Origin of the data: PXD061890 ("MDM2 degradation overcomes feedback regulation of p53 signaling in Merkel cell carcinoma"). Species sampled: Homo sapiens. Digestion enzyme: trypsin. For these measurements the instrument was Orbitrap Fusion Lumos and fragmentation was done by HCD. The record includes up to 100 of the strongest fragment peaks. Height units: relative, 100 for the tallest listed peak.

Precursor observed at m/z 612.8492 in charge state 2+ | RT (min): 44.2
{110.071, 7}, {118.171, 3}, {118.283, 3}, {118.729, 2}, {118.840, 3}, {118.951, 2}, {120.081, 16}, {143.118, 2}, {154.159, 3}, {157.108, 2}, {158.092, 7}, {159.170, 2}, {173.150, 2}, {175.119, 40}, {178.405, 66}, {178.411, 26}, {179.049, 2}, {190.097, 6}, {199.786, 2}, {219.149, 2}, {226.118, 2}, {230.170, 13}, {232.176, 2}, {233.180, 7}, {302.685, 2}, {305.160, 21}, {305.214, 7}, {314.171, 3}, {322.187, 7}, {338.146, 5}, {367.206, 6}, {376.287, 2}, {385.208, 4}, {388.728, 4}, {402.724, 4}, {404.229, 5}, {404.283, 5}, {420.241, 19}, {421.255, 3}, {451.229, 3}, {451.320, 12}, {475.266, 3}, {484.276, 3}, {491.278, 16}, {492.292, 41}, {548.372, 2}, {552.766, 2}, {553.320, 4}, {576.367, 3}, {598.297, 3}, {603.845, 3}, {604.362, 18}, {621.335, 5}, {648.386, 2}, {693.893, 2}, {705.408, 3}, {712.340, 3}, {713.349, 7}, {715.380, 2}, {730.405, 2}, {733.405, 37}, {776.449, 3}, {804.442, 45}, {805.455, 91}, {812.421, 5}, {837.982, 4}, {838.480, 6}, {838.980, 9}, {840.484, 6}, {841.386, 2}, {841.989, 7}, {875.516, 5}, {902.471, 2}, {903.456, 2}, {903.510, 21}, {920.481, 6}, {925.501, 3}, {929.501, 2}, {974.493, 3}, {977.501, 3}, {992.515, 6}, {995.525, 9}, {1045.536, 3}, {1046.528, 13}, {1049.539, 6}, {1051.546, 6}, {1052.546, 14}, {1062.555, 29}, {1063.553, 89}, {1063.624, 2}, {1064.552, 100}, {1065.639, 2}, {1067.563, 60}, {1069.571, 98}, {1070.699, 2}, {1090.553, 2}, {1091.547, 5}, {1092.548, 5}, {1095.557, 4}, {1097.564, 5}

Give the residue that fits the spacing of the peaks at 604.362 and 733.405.
That is a gap of 129.043, so it matches glutamate (E) (residue mass 129.043).

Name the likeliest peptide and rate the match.
[TMTpro]-DALEAVFR
ID confidence: 99%

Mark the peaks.
immonium F: 120.081
y1-H2O: 157.108
y1-NH3: 158.092
y1: 175.119
y2-NH3: 305.160
intact tag: 305.214
internal ALE: 314.171
y2: 322.187
internal ALEA: 385.208
y3-NH3: 404.229
b1: 420.241
y3: 421.255
y4-NH3: 475.266
b2: 491.278
y4: 492.292
a3: 576.367
precursor-H2O(2+): 603.845
b3: 604.362
y5: 621.335
a4: 705.408
b4: 733.405
a5: 776.449
b5: 804.442
y7: 805.455
a6: 875.516
b6: 903.510

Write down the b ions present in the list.
b1, b2, b3, b4, b5 and b6.